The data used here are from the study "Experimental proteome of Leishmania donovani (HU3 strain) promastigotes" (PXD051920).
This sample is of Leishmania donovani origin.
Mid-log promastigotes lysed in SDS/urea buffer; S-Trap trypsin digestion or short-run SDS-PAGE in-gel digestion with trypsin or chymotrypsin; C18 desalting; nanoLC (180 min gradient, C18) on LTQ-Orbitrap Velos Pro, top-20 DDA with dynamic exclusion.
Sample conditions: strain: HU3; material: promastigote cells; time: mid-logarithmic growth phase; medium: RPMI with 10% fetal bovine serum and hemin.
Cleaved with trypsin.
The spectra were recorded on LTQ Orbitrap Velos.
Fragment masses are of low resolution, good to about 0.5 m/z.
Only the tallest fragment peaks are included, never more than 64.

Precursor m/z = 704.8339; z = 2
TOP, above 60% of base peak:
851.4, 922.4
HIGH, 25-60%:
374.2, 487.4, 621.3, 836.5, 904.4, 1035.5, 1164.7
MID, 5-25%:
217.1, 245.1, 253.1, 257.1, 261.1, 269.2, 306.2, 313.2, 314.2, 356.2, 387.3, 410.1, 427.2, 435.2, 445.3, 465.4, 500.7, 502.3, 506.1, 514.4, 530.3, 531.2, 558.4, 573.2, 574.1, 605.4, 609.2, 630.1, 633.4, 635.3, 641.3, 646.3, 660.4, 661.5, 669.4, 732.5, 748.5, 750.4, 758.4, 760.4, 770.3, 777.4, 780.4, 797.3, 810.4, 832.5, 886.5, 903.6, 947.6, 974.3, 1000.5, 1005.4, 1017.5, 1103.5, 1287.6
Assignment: MLEIATEDAEMR, very high
Calculated monoisotopic mass: 1407.6374 Da; Explained intensity: 52%; Cleavages seen: 9 of 11; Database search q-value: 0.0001; Residues whose order the peaks leave open: M1-L2, M11-R12
Labelled peaks:
- 922.4: y8
- 851.4: y7
- 1035.5: y9
- 621.3: y5
- 374.2: b3
- 1164.7: y10
- 487.4: b4
- 904.4: y8-H2O
- 641.3: b6-H2O
- 750.4: y6
- 435.2: y3
- 245.1: b2
- 903.6: b8
- 306.2: y2
- 1017.5: y9-H2O
- 356.2: b3-H2O
- 558.4: b5
- 530.3: a5
- 974.3: b9
- 1103.5: b10